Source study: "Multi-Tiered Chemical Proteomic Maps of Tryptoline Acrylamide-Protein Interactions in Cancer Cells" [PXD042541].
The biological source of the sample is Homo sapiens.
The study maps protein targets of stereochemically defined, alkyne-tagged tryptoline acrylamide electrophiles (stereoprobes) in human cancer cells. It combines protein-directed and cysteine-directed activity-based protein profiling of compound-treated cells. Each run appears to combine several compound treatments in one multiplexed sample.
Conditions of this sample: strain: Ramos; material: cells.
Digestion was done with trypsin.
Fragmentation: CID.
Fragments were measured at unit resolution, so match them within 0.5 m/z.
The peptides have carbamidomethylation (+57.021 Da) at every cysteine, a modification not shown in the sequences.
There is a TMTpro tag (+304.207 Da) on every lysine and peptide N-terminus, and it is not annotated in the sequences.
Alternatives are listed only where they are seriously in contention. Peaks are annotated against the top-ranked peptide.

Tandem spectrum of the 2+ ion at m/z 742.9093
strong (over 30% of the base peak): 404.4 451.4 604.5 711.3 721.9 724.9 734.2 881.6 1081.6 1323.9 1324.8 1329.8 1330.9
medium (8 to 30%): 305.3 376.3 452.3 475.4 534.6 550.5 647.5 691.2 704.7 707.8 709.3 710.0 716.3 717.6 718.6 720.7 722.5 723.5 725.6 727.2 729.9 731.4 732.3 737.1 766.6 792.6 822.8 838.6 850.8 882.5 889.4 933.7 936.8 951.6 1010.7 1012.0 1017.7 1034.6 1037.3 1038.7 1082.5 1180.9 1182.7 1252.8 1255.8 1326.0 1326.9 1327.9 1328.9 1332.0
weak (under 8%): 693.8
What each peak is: 734.2 p-H2O^2; 1081.6 y(10); 404.4 b(1); 881.6 y(8); 604.5 b(3); 1010.7 y(9); 1082.5 y(10) iso1; 376.3 a(1); 475.4 b(2); 951.6 b(6); 838.6 b(5); 1182.7 b(9); 882.5 y(8) iso1; 647.5 y(6); 933.7 b(6)-H2O; 1038.7 b(7)
Match: VAEFSLSGSQR (prob. 0.99)
Mass error: +5.7 ppm; Backbone bonds with an ion: 7 of 10; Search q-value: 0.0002; Taxon: Homo sapiens; Residues whose order the peaks leave open: F4-S5, G8-S9, Q10-R11